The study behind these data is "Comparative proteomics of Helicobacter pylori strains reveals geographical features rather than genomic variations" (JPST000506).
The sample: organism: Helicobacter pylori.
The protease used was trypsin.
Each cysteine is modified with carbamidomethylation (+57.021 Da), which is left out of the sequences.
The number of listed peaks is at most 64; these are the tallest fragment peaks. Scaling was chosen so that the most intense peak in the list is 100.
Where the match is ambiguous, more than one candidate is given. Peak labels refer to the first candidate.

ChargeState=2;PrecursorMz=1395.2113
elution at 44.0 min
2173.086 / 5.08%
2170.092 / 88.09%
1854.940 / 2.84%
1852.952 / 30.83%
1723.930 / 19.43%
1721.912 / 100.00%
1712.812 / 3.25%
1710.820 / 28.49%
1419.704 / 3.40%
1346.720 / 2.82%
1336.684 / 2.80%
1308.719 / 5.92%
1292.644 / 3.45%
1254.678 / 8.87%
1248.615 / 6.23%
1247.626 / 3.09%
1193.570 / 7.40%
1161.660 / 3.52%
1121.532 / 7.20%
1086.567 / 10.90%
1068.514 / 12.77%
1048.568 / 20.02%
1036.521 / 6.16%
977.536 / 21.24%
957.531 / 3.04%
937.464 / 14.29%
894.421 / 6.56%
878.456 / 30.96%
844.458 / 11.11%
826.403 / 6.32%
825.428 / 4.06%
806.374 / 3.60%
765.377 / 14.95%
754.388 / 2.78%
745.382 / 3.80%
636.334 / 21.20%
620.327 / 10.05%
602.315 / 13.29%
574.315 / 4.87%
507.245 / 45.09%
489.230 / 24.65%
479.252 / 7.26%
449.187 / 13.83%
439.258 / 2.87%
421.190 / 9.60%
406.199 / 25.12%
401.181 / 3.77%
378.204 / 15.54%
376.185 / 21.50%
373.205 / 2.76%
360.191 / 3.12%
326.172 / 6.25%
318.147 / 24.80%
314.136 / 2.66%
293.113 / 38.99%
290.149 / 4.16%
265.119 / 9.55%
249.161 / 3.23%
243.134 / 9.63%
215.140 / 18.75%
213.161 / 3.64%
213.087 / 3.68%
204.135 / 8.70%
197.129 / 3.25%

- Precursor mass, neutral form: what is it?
  It is 2788.408 Da, since (m/z − 1.00728) × 2 gives that value.

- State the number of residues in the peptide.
  The peptide is 25 residues long.

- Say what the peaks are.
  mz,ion
204.135,y2
376.185,y4
636.334,y6
765.377,y7
878.456,y8
977.536,y9
1048.568,y10
1161.660,y11
1308.719,y12
1721.912,y16
1852.952,y17
2170.092,y20
215.140,b2
378.204,b3
507.245,b4
620.327,b5
937.464,b8
1068.514,b9
197.129,b2-H2O
360.191,b3-H2O
489.230,b4-H2O
602.315,b5-H2O
479.252,a4
213.161,internal VL
243.134,internal EL
265.119,internal YE-CO
293.113,internal YE
318.147,internal PGY
406.199,internal IYE
449.187,internal PGYM

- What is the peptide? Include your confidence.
  TIYELPGYMPSTQFLAVLEFIGDGK
Estimated probability: 0.99

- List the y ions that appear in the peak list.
  y2, y4, y6, y7, y8, y9, y10, y11, y12, y16, y17 and y20.

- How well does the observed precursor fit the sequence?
  Calculated m/z 1395.2090 implies an error of +1.7 ppm.

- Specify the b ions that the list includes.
  b2, b3, b4, b5, b8 and b9.

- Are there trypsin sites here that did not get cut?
  There are none.